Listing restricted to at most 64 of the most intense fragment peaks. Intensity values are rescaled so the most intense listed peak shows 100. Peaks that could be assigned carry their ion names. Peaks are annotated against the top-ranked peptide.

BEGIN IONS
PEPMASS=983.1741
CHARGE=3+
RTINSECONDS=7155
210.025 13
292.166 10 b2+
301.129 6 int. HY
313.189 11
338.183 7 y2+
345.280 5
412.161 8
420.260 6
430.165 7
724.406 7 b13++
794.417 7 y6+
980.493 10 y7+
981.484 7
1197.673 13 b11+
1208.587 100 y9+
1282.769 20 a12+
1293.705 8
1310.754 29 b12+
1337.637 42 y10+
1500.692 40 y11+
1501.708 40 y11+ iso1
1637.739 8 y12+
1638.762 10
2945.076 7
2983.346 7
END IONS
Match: YKGVPRPAITNLHYEPMWNQTLYR
Certainty: 0.90
Modified residues: none
Formula: C136H203N37O35S
Error: +1.4 ppm
Matched intensity: 79%
Bond coverage: 9 of 23
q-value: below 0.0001
Protein match: Uncharacterized protein (LtaPh_1612200, A0A640KCQ4)
Location: 166-189

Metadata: Species in the dataset: Leishmania tarentolae and Trypanosoma cruzi cruzi. Enzyme: trypsin. Spectra from Q Exactive, fragmentation method HCD.